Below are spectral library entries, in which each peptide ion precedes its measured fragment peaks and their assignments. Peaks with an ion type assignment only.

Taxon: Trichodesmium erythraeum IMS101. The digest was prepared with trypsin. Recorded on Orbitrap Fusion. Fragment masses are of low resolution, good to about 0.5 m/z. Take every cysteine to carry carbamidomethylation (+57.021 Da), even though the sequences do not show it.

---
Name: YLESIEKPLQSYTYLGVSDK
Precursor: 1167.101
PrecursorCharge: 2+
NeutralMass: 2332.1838
m_z: [147.1,244.1,249.2,277.1,349.1,350.2,406.2,448.2,475.1,476.1,493.2,505.2,506.2,578.3,588.4,606.3,618.3,717.3,781.3,800.4,882.4,1045.5,1132.6,1133.4,1453.8,1470.7,1471.7]
y: [19.84,15.42,41.67,100.00,62.40,15.65,34.89,30.76,63.96,17.19,26.25,80.08,18.01,29.71,25.22,15.75,43.75,17.52,18.92,24.82,19.02,13.66,39.21,11.62,13.26,71.00,46.73]
ion: ["y1","y2-H2O","a2","b2","y3","y3 13C","b3","y4","b4-H2O","b4-H2O 13C","b4","y5","y5 13C","a5","b5-H2O","b5","y6","b6-H2O","y7","y14²⁺","y8","y9","y10","y10 13C","y13-NH3","y13","y13 13C"]
Confidence in the match: confident, 99%

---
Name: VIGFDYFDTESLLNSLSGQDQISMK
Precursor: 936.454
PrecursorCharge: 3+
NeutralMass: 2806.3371
m_z: [147.1,185.1,213.1,270.2,365.2,366.1,478.3,589.3,606.3,695.3,721.4,842.3,906.4,907.4,957.3,976.4,993.4,994.4,1101.5,1106.5,1107.5,1193.5,1194.5,1256.5,1307.6,1308.6]
y: [15.47,53.47,25.34,19.40,44.70,13.20,16.64,23.56,19.31,14.23,26.81,11.51,54.93,26.56,15.56,12.88,100.00,62.74,32.32,27.66,23.75,20.18,18.69,15.54,17.54,17.18]
ion: ["y1","a2","b2","b3","y3","y3 13C","y4","y5-NH3","y5","b6","y6","b7 or b15-H2O²⁺","y8","y8 13C","b8","y9-NH3","y9","y9 13C","b20²⁺","y10","y10 13C","y11","y11 13C","b11-H2O or b23-H2O²⁺","y12","y12 13C"]
Confidence in the match: confident, 99%

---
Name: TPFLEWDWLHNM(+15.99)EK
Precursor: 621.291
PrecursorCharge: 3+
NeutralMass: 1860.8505
m_z: [129.1,147.0,159.1,171.0,199.1,328.2,346.1,487.3,537.1,544.7,638.2,674.2,759.3,787.3,1088.4]
y: [46.90,42.82,100.00,65.09,56.79,29.61,46.00,37.87,38.62,27.03,46.46,51.66,34.84,62.45,25.32]
ion: ["y1-H2O","y1","immonium W","a2","b2","b3-H2O","b3","y7²⁺","y4","y8²⁺","y9²⁺","y5","y11²⁺","y6","y8"]
Confidence in the match: confident, 99%

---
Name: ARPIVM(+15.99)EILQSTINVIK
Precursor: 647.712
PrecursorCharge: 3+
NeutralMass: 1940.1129
m_z: [147.1,228.2,343.2,407.2,438.3,473.2,537.3,586.3,684.3,774.4,775.4,813.4,885.5,902.5,926.4,927.4,1015.5]
y: [20.59,26.39,30.98,33.11,27.42,22.68,36.01,41.63,24.74,39.55,17.92,100.00,23.52,41.65,44.58,21.24,20.97]
ion: ["y1","b2","b6²⁺","b7²⁺","b4","y4","b5","y5","b6","y7","y7 13C","b7","y8-NH3","y8","b8","b8 13C","y9"]
Confidence in the match: confident, 99%

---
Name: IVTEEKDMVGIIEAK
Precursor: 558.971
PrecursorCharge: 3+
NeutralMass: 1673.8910
m_z: [147.1,185.2,200.1,213.1,218.2,347.1,356.2,460.2,555.3,630.3,631.3,664.9,700.3,729.9,732.3,815.4,860.4,975.4,976.5,1103.6]
y: [55.76,100.00,24.44,29.08,63.04,30.88,21.64,32.40,20.95,90.38,37.60,22.85,20.14,33.72,54.44,34.23,29.74,43.85,34.11,20.83]
ion: ["y1","a2","y2-H2O","b2","y2","y3","y7-H2O²⁺","y4","y5-H2O","y6","y6 13C","b12²⁺","b6","b13²⁺","y13²⁺","b7","y8","y9","y9 13C","y10"]
Confidence in the match: confident, 99%